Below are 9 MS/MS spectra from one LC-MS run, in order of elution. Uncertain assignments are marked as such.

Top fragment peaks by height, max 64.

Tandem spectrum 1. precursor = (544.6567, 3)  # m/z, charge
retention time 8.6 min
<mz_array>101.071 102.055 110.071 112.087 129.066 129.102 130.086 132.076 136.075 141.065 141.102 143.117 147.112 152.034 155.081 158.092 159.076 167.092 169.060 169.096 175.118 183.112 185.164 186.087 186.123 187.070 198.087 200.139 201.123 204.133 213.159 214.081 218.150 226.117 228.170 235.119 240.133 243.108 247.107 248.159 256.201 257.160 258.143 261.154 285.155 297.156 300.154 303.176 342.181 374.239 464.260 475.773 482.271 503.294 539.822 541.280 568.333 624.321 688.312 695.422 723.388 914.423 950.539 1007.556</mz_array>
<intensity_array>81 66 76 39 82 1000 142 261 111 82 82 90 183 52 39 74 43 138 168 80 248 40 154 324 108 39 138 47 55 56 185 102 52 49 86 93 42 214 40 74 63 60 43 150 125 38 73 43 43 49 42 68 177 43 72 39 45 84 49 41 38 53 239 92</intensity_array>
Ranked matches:
  GQVLVK[+57.0215]PGSVKPHTK	0.40
  [+57.0215]-GQVLVKPGSVKPHTK	0.35
Precursor neutral mass: 1630.948 Da
Fragment assignments (first sequence):
101.071  Imm-Q
110.071  Imm-H
129.102  y1-18
130.086  y1-17
147.112  y1
158.092  a2
169.060  b2-17
186.087  b2
248.159  y2
257.160  a3
285.155  b3
464.260  y4-18
475.773  y9(2+)
482.271  y4
503.294  b10-17(2+)
568.333  y10(2+)
950.539  y9

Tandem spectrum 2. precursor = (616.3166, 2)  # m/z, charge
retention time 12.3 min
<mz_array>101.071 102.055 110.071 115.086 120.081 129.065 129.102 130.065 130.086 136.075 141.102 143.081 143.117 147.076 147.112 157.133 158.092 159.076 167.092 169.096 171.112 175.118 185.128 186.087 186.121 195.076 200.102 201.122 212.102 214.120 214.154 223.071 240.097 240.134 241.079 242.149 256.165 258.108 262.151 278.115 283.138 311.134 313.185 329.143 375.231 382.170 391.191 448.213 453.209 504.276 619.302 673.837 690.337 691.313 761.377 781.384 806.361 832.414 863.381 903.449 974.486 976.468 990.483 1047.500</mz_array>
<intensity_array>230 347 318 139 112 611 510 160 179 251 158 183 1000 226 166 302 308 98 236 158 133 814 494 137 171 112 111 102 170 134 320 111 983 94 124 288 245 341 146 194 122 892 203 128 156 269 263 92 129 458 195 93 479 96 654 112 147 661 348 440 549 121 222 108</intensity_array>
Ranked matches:
  LAAITAQDSE[+57.0215]R	0.20
  LAAITAQD[+57.0215]SER	0.10
Precursor neutral mass: 1230.619 Da
Fragment assignments (first sequence):
101.071  Imm-Q
157.133  a2
158.092  y1-17
175.118  y1
185.128  b2
256.165  b3
448.213  y3
863.381  y7
976.468  y8
1047.500  y9

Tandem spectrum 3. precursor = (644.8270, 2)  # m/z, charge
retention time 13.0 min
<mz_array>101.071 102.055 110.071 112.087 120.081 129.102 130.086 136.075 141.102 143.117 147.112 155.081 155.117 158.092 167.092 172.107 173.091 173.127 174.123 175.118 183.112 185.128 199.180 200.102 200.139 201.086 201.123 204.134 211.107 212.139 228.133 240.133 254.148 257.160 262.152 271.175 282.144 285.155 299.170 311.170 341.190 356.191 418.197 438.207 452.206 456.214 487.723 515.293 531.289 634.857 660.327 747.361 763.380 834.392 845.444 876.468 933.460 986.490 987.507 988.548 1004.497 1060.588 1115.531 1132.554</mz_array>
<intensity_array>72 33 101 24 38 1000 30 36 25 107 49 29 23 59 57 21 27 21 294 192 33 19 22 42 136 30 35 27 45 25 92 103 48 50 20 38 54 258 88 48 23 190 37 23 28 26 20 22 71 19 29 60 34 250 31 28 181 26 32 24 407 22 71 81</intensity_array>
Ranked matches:
  [+57.0215]-VQAVSSELGGER	0.85
Chemical formula: C52H89N17O21
Calculated monoisotopic mass: 1287.6419 Da
Matched intensity: 64%
Precursor neutral mass: 1287.639 Da
Fragment assignments:
101.071  Imm-Q
102.055  Imm-E
112.087  Imm-R-17
129.102  a1
158.092  y1-17
172.107  int. QA-28
175.118  y1
200.102  int. QA
228.133  int. LGG
257.160  a2
285.155  b2
299.170  int. QAV
356.191  b3
531.289  y5
660.327  y6
747.361  y7
834.392  y8
933.460  y9
986.490  y10-18
1004.497  y10
1115.531  y11-17
1132.554  y11

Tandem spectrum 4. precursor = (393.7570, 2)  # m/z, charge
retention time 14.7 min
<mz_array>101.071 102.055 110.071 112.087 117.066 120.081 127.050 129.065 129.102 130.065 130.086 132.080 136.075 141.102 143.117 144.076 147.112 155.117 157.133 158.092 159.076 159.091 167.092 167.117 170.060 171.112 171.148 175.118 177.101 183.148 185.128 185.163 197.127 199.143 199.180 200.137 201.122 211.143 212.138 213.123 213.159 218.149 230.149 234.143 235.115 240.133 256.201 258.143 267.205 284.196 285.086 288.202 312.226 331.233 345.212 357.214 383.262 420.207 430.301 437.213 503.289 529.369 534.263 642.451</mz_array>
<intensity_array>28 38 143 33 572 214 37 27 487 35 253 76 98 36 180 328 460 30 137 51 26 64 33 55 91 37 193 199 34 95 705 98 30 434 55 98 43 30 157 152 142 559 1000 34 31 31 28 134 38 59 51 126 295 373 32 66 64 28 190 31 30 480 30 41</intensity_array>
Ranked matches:
  [+57.0215]-SIVVLAK	0.85
Chemical formula: C36H67N9O10
Calculated monoisotopic mass: 785.5011 Da
Matched intensity: 71%
Precursor neutral mass: 785.499 Da
Fragment assignments:
117.066  a1
129.102  y1-18
130.086  y1-17
147.112  y1
157.133  int. LA-28
171.148  int. VV-28
185.128  int. LA
185.163  int. IV-28
199.143  int. VV
200.137  y2-18
201.122  y2-17
213.159  int. IV
218.149  y2
230.149  a2
240.133  b2-18
258.143  b2
284.196  int. VLA
312.226  int. IVV
331.233  y3
357.214  b3
383.262  int. VVLA
430.301  y4
529.369  y5
642.451  y6

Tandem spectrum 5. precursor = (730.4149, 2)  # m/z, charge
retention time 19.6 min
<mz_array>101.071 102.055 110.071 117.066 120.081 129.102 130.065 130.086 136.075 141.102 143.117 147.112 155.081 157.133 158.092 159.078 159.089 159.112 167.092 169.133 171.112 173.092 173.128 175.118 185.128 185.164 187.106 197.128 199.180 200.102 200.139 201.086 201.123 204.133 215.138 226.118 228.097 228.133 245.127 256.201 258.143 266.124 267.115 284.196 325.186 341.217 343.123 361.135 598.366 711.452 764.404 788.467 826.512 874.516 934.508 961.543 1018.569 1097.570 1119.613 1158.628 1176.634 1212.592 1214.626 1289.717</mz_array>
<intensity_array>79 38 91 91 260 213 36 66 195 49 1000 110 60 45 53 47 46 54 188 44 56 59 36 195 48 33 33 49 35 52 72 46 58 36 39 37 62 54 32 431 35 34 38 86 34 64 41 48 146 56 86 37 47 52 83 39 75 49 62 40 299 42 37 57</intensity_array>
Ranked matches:
  [+57.0215]-ILGTGSYLPVQVR	0.85
Chemical formula: C66H110N18O19
Calculated monoisotopic mass: 1458.8195 Da
Matched intensity: 56%
Precursor neutral mass: 1458.815 Da
Fragment assignments:
101.071  Imm-Q
136.075  Imm-Y
143.117  a1
158.092  y1-17
169.133  int. PV-28
171.112  b1
175.118  y1
197.128  int. PV
200.139  int. VQ-28
228.133  int. VQ
256.201  a2
284.196  b2
325.186  int. PVQ
341.217  b3
598.366  y5
711.452  y6
874.516  y7
961.543  y8
1018.569  y9
1119.613  y10
1158.628  y11-18
1176.634  y11
1289.717  y12

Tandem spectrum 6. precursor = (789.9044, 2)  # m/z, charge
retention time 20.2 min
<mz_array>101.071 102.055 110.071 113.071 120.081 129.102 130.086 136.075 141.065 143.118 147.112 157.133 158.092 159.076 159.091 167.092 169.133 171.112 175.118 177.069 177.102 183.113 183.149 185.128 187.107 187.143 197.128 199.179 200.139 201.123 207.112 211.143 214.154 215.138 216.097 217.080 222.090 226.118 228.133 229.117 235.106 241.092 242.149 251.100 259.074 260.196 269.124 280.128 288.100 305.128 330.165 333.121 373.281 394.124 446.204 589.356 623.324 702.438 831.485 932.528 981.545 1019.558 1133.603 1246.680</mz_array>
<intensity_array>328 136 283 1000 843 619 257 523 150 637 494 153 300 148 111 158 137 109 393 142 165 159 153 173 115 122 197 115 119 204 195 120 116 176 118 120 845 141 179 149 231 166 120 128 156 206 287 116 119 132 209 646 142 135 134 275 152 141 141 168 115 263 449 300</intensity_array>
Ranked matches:
  [+57.0215]-M[+15.9949]QLNSTEISELIK	0.70
Precursor neutral mass: 1577.794 Da
Fragment assignments:
101.071  Imm-Q
102.055  Imm-E
129.102  y1-18
130.086  y1-17
147.112  y1
177.069  a1
260.196  y2
269.124  b2-64
305.128  a2
330.165  int. EIS
333.121  b2
373.281  y3
446.204  b3
589.356  y5
702.438  y6
831.485  y7
932.528  y8
1019.558  y9
1133.603  y10
1246.680  y11

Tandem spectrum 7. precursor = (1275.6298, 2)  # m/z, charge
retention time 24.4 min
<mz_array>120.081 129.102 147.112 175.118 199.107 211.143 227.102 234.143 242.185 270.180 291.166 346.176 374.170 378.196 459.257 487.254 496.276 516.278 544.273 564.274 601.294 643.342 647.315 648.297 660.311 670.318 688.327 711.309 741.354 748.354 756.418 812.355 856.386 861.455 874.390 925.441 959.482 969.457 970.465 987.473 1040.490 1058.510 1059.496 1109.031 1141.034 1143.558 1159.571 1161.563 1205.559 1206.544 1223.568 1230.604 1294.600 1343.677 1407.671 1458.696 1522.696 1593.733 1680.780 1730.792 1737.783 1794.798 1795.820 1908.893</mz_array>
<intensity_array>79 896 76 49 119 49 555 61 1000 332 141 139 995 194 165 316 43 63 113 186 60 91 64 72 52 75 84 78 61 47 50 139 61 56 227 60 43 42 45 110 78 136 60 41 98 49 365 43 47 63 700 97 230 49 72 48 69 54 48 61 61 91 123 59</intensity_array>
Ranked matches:
  [+57.0215]-VLPEFLGGSADLAPSNLTM[+15.9949]WSGSK	0.60
Precursor neutral mass: 2549.245 Da
Fragment assignments:
120.081  Imm-F
129.102  a1
147.112  y1
199.107  int. PE-28
211.143  int. LP
227.102  int. PE
234.143  y2
242.185  a2
270.180  b2
291.166  y3
374.170  int. PEF
378.196  y4
487.254  int. LPEF
496.276  b4
544.273  int. PEFLG
564.274  y5
601.294  int. PEFLGG
643.342  b5
647.315  y6-64
711.309  y6
748.354  y7-64
756.418  b6
812.355  y7
925.441  y8
1109.031  y22-64(2+)
1141.034  y22(2+)
1143.558  b11
1159.571  y11-64
1205.559  y11-18
1206.544  y11-17
1223.568  y11
1230.604  y12-64
1294.600  y12
1407.671  y13
1522.696  y14
1593.733  y15
1680.780  y16
1737.783  y17

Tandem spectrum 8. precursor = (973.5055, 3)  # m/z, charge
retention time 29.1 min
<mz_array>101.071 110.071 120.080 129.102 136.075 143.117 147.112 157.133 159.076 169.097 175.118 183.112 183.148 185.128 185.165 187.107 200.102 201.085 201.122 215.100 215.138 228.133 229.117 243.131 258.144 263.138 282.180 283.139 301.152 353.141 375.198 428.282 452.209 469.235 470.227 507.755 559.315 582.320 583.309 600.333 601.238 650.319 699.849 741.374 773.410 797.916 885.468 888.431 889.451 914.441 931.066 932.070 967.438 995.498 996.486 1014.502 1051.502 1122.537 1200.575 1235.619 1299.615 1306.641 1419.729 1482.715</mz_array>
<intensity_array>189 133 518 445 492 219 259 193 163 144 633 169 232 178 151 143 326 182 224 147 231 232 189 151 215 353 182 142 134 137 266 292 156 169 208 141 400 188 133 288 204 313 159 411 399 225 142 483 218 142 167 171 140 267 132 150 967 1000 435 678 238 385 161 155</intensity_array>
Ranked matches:
  QATSVIN[+0.9840]GIEADVVTLALAYDVDAIAER	0.90
Chemical formula: C127H208N32O46
Calculated monoisotopic mass: 2917.4920 Da
Matched intensity: 62%
Precursor neutral mass: 2917.495 Da
Fragment assignments:
101.071  a1
136.075  Imm-Y
157.133  int. LA-28
169.097  int. SV-18
175.118  y1
183.112  int. VT-18
185.128  int. LA
187.107  int. SV
200.102  b2
201.085  int. EA
201.122  int. VT
215.100  int. DV
215.138  int. TL
229.117  int. IN[+0.9840]
243.131  int. IE
283.139  b3-18
301.152  b3
375.198  y3
469.235  b5-18
470.227  b5-17
559.315  y5
582.320  b6-18
583.309  b6-17
600.333  b6
773.410  y7
885.468  b9
888.431  y8
996.486  b10-18
1014.502  b10
1051.502  y9
1122.537  y10
1200.575  b12
1235.619  y11
1306.641  y12
1419.729  y13
1482.715  b15-17

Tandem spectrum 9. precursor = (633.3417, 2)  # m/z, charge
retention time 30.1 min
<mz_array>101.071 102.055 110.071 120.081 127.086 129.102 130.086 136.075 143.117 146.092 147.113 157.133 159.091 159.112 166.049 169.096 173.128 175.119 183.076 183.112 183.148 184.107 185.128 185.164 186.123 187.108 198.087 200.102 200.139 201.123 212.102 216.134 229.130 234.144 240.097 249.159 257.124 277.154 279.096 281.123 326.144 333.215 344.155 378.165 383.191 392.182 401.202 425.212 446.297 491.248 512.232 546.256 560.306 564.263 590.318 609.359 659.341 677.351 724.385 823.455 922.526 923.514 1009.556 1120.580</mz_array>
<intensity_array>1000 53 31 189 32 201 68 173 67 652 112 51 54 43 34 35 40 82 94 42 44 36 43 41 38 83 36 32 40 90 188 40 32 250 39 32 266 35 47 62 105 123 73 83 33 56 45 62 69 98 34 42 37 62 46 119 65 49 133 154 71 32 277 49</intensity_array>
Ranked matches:
  [+57.0215]-AQSVVDYLVSK	0.70
Precursor neutral mass: 1264.669 Da
Fragment assignments:
101.071  a1
129.102  y1-18
130.086  y1-17
136.075  Imm-Y
147.113  y1
159.112  int. SV-28
169.096  int. SV-18
187.108  int. SV
216.134  y2-18
229.130  a2
234.144  y2
240.097  b2-17
249.159  int. YL-28
257.124  b2
277.154  int. YL
279.096  int. DY
326.144  b3-18
333.215  y3
344.155  b3
378.165  int. VDY
392.182  int. DYL
401.202  int. SVVD
425.212  b4-18
446.297  y4
491.248  int. VDYL
560.306  y10-18(2+)
609.359  y5
724.385  y6
823.455  y7
922.526  y8
1009.556  y9
1120.580  y10-17

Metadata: Digestion: trypsin. Fragment spectra were generated by HCD and measured on Q Exactive HF.